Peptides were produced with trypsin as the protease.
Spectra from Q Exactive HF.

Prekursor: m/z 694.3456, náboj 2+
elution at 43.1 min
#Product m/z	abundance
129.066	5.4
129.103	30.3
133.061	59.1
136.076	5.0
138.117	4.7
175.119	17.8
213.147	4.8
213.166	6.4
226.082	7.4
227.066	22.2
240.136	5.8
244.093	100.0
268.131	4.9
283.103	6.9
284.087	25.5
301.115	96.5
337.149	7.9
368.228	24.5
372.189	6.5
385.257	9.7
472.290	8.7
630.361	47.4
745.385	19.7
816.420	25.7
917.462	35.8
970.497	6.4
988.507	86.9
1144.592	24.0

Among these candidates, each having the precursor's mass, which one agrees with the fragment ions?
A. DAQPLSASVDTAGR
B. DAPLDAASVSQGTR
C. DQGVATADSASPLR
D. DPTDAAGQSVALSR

C
Per candidate, the matched b and y ions number 1 for A, 1 for B, 11 for C and 1 for D.

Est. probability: 99%
Annotation:
175.12,y1
385.26,y3
472.29,y4
630.36,y6
745.39,y7
816.42,y8
917.46,y9
988.51,y10
1144.59,y12
244.09,b2
301.12,b3
368.23,y3-NH3
970.50,y10-H2O
226.08,b2-H2O
227.07,b2-NH3
283.10,b3-H2O
284.09,b3-NH3